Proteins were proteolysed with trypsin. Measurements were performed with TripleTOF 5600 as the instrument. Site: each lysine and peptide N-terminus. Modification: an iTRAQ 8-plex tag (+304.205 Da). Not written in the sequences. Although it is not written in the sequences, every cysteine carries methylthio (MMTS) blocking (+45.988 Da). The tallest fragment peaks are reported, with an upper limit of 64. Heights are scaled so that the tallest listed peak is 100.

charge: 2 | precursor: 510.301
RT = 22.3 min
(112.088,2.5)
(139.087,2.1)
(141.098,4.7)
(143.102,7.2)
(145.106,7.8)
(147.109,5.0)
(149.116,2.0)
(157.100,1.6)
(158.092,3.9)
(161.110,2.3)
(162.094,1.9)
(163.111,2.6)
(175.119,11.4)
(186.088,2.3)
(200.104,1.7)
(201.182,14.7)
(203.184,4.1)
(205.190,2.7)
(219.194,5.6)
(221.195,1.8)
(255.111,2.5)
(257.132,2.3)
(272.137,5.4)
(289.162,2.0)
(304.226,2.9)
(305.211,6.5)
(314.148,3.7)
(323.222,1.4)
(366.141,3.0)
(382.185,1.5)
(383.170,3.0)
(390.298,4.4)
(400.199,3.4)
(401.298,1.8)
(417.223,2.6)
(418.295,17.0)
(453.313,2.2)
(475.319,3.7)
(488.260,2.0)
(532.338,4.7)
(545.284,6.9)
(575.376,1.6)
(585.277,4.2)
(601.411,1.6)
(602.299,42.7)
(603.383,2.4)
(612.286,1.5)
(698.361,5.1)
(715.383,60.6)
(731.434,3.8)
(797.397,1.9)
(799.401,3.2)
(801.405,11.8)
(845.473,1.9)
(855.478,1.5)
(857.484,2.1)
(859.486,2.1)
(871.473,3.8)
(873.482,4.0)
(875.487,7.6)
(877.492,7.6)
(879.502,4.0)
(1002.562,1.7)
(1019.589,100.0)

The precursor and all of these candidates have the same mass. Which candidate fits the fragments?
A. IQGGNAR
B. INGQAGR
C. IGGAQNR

Option: C; peptide: IGGAQNR. Count the b and y ions that match: 6 for A, 6 for B and 12 for C.

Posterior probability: 0.99
Peak identities:
1019.589,precursor
602.299,y6
418.295,b1
175.119,y1
545.284,y5
305.211,cleaved tag
272.137,y2-NH3
532.338,b3
390.298,a1
585.277,y6-NH3
158.092,y1-NH3
731.434,b5
475.319,b2
314.148,int(AQN)
400.199,y3-NH3
417.223,y3
112.088,imm R-NH3
603.383,b4
186.088,int(GGA)
289.162,y2
488.260,y4
845.473,b6